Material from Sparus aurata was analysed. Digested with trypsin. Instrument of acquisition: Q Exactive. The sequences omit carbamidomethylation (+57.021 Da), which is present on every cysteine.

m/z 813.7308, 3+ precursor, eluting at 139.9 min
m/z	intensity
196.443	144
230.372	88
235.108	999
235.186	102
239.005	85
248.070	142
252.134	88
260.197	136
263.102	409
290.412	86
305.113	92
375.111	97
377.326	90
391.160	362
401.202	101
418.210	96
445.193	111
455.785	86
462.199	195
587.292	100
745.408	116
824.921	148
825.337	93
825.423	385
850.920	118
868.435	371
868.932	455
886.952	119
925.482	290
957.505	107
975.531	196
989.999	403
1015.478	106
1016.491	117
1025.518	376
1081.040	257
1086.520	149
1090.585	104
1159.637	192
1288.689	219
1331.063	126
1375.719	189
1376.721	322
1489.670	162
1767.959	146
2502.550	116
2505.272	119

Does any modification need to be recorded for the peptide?
The answer is no.

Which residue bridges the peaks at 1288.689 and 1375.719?
Taking the difference yields 87.030, in agreement with serine (S), residue mass 87.032.

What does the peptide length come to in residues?
Length: 21 residues.

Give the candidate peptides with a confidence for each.
DFQAELSCLSEAITERNSQLK (99%)

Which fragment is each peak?
235.108 a2
260.197 y2
263.102 b2
391.160 b3
401.202 internal AELS
462.199 b4
824.921 y14++
868.435 y15++
868.932 y15++ M+1
957.505 y8-H2O
975.531 y8
1159.637 y10
1288.689 y11
1375.719 y12